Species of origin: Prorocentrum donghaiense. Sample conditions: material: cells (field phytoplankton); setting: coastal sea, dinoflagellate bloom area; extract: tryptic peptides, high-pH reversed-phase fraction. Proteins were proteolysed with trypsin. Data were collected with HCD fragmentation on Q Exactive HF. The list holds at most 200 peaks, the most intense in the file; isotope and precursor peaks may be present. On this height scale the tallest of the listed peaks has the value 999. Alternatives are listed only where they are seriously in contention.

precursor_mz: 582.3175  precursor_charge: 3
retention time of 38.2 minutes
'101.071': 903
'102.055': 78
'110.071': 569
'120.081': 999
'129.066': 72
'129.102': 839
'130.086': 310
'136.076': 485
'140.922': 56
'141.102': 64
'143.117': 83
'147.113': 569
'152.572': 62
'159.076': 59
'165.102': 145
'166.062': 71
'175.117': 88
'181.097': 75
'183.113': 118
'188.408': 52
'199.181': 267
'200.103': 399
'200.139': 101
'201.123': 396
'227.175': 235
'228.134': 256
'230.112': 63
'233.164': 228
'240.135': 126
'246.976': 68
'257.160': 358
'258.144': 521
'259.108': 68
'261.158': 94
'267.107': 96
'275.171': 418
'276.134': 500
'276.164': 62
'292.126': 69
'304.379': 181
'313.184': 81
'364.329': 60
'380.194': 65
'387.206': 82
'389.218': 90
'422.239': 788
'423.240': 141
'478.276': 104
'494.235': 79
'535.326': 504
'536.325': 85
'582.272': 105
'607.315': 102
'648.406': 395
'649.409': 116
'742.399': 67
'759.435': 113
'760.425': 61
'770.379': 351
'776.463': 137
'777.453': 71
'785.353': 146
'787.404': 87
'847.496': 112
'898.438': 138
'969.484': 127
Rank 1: LNLHEYQAQIIFQK (secure, 99%)
PTMs: none
Chemical formula: C81H125N21O22
Monoisotopic mass: 1743.9308 Da
Bond coverage: 11 of 13
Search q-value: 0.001
Observed mass: 1743.931 Da
Peptide ends: one end was not made by the enzyme
Peaks accounted for:
101.071: Q immonium
102.055: E immonium
110.071: H immonium
120.081: F immonium
129.102: y1-18
130.086: y1-17
136.076: Y immonium
147.113: y1
199.181: internal II-28
200.103: internal QA
200.139: a2
227.175: internal II
228.134: b2
233.164: internal IF-28
257.160: y2-18
258.144: y2-17
261.158: internal IF
267.107: internal HE
275.171: y2
276.134: internal FQ
292.126: internal YQ
313.184: internal AQI
380.194: internal LHE
389.218: internal IFQ
422.239: y3
423.240: y3+i
478.276: b4
494.235: internal NLHE
535.326: y4
536.325: y4+i
607.315: b5
648.406: y5
649.409: y5+i
759.435: y6-17
770.379: b6
776.463: y6
847.496: y7
898.438: b7
969.484: b8